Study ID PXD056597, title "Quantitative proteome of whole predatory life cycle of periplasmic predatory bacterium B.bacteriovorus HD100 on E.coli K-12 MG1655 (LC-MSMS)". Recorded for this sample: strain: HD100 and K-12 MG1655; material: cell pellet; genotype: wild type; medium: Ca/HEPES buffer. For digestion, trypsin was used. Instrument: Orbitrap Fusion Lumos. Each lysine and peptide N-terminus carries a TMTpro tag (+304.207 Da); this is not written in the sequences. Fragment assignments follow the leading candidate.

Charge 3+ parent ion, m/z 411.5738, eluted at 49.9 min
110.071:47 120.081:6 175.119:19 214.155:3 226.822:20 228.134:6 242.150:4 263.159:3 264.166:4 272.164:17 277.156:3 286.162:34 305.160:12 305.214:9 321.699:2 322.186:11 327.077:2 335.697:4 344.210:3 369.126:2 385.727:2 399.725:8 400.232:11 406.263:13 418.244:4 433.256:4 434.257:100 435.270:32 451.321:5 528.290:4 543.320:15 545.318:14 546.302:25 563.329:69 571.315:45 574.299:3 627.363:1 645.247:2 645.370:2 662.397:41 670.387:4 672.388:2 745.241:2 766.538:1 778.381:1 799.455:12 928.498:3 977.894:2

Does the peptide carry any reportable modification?
No, there is none to report.

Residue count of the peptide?
Number of residues: 7.

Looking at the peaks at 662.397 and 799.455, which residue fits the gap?
Observed difference: 137.058. Matching residue: histidine (H). Residue mass: 137.059.

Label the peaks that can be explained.
b1 = 434.257; y4 = 563.329; imm. H = 110.071; b2 = 571.315; y5 = 662.397; b2^2 = 286.162; y3 = 435.270; y4-NH3 = 546.302; y1 = 175.119; a2 = 543.320; y4-H2O = 545.318; a1 = 406.263; y2-NH3 = 305.160; y6 = 799.455; y6^2 = 400.232; y2 = 322.186; intact tag = 305.214; b4^2 = 399.725; imm. F = 120.081; internal VQ = 228.134; y3-NH3 = 418.244; b3 = 670.387; internal QL = 242.150; b3^2 = 335.697; internal QL-CO = 214.155; b2-H2O^2 = 277.156; y5-NH3 = 645.370

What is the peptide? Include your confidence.
EHVQLFR
Confidence: secure

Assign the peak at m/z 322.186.
The ion at m/z 322.186 is y2, corresponding to the last 2 residues (FR), charge 1+.

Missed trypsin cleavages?
It has none.